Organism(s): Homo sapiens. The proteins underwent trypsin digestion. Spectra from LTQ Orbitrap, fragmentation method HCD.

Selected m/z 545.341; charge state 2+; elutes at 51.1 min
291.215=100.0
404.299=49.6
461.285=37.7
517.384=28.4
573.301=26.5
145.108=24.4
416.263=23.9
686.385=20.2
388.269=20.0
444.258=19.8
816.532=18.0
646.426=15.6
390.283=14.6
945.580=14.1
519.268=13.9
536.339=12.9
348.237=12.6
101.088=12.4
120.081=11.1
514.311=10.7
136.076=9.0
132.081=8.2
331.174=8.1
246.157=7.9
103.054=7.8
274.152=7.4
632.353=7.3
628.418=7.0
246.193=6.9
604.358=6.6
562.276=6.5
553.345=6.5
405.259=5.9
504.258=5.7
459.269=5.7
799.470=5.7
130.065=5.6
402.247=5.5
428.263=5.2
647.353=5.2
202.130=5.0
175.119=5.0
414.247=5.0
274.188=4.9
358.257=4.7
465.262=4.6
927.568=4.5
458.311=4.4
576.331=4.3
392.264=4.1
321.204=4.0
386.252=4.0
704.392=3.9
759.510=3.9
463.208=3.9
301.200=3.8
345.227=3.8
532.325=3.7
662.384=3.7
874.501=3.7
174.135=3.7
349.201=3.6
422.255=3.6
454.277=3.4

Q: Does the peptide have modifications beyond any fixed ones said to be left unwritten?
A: Yes, specifically an iTRAQ 4-plex tag on the N-terminus and an iTRAQ 4-plex tag on K7.

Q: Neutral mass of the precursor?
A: First m/z − 1.00728, then × 2: 1088.667 Da.

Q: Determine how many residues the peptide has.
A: 7 residues in total.

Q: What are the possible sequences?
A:
#1 [+144.1021]-EGLELLK[+144.1021] (confidence 0.99)

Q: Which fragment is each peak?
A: 291.215 -> y1; 404.299 -> y2; 517.384 -> y3; 646.426 -> y4; 759.510 -> y5; 816.532 -> y6; 274.152 -> b1; 331.174 -> b2; 444.258 -> b3; 573.301 -> b4; 686.385 -> b5; 799.470 -> b6; 274.188 -> y1-17; 628.418 -> y4-18; 246.157 -> a1; 416.263 -> a3; 536.339 -> p-18^2; 145.108 -> whole tag

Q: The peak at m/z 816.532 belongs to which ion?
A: The peak at m/z 816.532 is assigned to y6, which represents the last 6 residues (GLELLK), charge 1+.

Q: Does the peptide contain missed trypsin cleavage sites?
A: No.

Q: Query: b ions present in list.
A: b1, b2, b3, b4, b5 and b6.

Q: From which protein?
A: Alpha-enolase (ENO1, P06733), residues 222 to 228 (shared; other genes: 1).